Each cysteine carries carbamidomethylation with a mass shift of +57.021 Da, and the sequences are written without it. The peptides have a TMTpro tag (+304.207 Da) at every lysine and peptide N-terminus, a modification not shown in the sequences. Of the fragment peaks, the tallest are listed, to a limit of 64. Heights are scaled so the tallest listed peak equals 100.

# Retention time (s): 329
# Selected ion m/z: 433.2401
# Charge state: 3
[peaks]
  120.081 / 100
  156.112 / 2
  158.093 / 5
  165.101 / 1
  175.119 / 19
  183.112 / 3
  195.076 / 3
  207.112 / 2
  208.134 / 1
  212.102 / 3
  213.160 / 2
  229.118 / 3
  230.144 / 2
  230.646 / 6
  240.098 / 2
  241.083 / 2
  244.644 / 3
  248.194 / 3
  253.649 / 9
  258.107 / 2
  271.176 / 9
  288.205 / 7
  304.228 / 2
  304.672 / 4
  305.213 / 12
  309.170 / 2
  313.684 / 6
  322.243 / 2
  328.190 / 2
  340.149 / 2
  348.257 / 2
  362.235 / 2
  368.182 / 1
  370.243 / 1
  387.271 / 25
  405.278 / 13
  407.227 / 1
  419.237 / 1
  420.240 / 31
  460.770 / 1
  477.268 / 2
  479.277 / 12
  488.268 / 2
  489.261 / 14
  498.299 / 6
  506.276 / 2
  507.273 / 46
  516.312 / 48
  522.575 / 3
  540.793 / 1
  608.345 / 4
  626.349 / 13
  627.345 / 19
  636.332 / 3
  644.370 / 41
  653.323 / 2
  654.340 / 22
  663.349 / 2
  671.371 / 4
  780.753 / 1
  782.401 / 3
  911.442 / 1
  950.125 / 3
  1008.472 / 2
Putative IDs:
1) DSFQEVLR	near certain
Modifications: only the fixed ones; Formula: C51[13C]7H93N13[15N]2O18; Calculated mass: 1296.6999 Da; Precursor mass error: -1.1 ppm; Backbone bonds with an ion: 7 of 7; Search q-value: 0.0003; Protein's organism: Homo sapiens; Residues whose order the peaks leave open: none
Peak identities:
- y1, 175.119
- y2, 288.205
- y3, 387.271
- y4, 516.312
- y5, 644.370
- b1, 420.240
- b2, 507.273
- b3, 654.340
- b4, 782.401
- b5, 911.442
- y1-17, 158.093
- y2-17, 271.176
- y3-17, 370.243
- y4-18, 498.299
- y5-17, 627.345
- y5-18^2+, 313.684
- b2-18, 489.261
- b3-18, 636.332
- a2, 479.277
- a3, 626.349
- int(VL), 213.160
- int(EV), 229.118
- int(QE-18), 240.098
- int(QE), 258.107
- immonium F, 120.081
- intact tag, 305.213

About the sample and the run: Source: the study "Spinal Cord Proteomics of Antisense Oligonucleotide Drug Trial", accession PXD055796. Material from Homo sapiens was analysed. The protein sample was treated with trypsin for digestion. Mass spectrometer: Orbitrap Astral. Fragmentation method: HCD.